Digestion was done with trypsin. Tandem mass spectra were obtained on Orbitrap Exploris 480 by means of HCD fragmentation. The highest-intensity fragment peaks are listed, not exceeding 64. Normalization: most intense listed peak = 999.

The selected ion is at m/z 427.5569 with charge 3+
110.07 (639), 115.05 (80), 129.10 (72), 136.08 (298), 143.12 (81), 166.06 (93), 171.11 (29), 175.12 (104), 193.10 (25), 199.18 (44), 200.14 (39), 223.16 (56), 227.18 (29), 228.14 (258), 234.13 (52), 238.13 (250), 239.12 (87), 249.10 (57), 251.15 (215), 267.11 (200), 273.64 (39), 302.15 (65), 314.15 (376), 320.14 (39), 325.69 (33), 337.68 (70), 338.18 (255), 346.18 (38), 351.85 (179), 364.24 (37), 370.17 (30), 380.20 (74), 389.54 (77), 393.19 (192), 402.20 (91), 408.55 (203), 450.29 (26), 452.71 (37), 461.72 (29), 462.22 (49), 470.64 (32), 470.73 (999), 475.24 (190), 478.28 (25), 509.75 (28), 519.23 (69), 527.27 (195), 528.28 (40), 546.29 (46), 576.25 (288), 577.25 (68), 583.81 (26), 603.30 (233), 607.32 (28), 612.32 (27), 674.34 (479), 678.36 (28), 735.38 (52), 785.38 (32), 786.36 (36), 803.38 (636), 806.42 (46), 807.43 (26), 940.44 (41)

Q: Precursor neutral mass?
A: 1279.649 Da, found by subtracting 1.00728 from the m/z and multiplying the difference by 3.

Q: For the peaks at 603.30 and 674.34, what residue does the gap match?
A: A gap of 71.04 fits alanine (A), residue mass 71.04.

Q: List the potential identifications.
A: GGLLHEAGAHYR (0.99)

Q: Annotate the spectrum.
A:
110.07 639 imm(H)
115.05 80 b2
129.10 72 none
136.08 298 imm(Y)
143.12 81 GL-CO internal
166.06 93 none
171.11 29 GL internal
175.12 104 y1
193.10 25 none
199.18 44 LL-CO internal
200.14 39 a3
223.16 56 LH-CO internal
227.18 29 LL internal
228.14 258 b3
234.13 52 none
238.13 250 y3++
239.12 87 HE-CO internal
249.10 57 HE-H2O internal
251.15 215 LH internal
267.11 200 HE internal
273.64 39 y4++
302.15 65 y5++
314.15 376 none
320.14 39 none
325.69 33 none
337.68 70 y6++
338.18 255 y2
346.18 38 none
351.85 179 y9+++
364.24 37 LLH internal
370.17 30 none
380.20 74 LHE internal
389.54 77 y10+++
393.19 192 y7-H2O++
402.20 91 y7++
408.55 203 y11+++
450.29 26 a5
452.71 37 none
461.72 29 y8-H2O++
462.22 49 y8-NH3++
470.64 32 none
470.73 999 y8++
475.24 190 y3
478.28 25 b5
509.75 28 none
519.23 69 none
527.27 195 y9++
528.28 40 none
546.29 46 y4
576.25 288 none
577.25 68 none
583.81 26 y10++
603.30 233 y5
607.32 28 b6
612.32 27 y11++
674.34 479 y6
678.36 28 b7
735.38 52 b8
785.38 32 y7-H2O
786.36 36 y7-NH3
803.38 636 y7
806.42 46 b9
807.43 26 none
940.44 41 y8